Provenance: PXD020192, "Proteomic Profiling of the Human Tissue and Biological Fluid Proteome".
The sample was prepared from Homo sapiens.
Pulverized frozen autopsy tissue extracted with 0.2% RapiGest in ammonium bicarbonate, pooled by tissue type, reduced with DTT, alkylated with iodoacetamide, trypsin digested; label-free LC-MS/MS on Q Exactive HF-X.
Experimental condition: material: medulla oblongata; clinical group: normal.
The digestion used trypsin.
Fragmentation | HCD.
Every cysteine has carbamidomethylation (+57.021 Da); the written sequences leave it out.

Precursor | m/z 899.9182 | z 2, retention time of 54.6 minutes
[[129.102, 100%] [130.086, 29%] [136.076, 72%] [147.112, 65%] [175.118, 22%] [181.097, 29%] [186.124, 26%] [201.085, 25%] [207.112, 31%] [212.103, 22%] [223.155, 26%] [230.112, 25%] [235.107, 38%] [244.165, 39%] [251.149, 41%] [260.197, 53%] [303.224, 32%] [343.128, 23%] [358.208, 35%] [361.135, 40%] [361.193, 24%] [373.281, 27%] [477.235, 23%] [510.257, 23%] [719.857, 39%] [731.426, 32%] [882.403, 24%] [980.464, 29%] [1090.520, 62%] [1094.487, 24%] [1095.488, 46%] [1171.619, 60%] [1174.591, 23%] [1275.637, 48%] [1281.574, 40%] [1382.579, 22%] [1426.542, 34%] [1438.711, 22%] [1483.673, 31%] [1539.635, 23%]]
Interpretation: GSTDYGKDEDSAEALLK
Probability correct: 90%
Modified residues: none
Calculated monoisotopic mass: 1797.8269 Da
Matched intensity: 47%
Cleavages seen: 7 of 16
Observed mass: 1797.822 Da
Termini: one end was not made by the enzyme
Order not shown by the fragments: G1-D4, G6-K7, D8-D10, S11-A14
Fragment assignments:
129.102  y1-H2O+
130.086  y1-NH3+
136.076  Imm-Y
147.112  y1+
260.197  y2+
343.128  b4-H2O+
361.135  b4+
373.281  y3+
719.857  y13++
731.426  y7+
1090.520  y10+
1275.637  y12+
1426.542  b14+
1438.711  y13+
1539.635  b15+